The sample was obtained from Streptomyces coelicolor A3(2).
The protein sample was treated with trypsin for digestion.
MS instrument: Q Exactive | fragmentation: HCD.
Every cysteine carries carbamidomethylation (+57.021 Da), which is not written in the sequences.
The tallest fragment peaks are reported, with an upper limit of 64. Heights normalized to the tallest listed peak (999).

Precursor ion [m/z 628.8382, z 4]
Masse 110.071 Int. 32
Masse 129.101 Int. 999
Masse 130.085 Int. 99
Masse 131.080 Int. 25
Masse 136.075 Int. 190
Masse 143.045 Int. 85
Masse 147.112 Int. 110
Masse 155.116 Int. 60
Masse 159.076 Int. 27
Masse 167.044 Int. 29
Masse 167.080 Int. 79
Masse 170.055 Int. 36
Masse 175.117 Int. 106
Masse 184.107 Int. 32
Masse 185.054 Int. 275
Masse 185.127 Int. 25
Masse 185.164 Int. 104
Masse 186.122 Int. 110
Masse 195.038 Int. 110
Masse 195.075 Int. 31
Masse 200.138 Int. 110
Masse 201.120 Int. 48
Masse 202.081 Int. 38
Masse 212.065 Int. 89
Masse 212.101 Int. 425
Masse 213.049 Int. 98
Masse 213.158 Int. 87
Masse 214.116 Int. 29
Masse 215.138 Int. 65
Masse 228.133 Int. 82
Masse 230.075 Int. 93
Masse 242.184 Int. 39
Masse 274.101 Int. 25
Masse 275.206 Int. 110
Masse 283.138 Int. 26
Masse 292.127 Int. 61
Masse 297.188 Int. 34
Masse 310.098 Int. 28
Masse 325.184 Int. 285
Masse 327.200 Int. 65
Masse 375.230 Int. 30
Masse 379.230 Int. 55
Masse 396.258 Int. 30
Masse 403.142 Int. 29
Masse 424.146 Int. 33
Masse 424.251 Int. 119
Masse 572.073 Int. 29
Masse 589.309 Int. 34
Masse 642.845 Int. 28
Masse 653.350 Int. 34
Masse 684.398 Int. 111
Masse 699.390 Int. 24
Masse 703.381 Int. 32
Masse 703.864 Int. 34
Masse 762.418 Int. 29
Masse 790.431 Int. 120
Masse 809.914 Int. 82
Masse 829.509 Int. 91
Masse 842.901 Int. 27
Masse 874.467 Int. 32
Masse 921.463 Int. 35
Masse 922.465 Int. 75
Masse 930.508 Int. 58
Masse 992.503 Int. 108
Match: DNPNLVIKGGVLDGKAMSADEIKK
Confidence: 90%
Molecular formula: C108H186N30O36S
Matched intensity: 47%
Bonds covered: 9 of 23
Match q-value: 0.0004
Protein match: Large ribosomal subunit protein uL10 (rplJ, P41103)
Organism: Streptomyces coelicolor
Observed mass: 2511.324 Da
Annotation: 129.101 -> y1-H2O, 130.085 -> y1-NH3, 147.112 -> y1, 202.081 -> a2, 212.065 -> b2-H2O, 213.049 -> b2-NH3, 214.116 -> int. GGV, 230.075 -> b2, 274.101 -> int. SAD, 275.206 -> y2, 310.098 -> b3-NH3, 325.184 -> int. PNL, 327.200 -> int. NLV, 403.142 -> int. SADE, 424.146 -> b4-NH3, 424.251 -> int. PNLV, 589.309 -> y11²⁺, 790.431 -> y7, 809.914 -> y16²⁺, 921.463 -> y8, 930.508 -> y18²⁺, 992.503 -> y9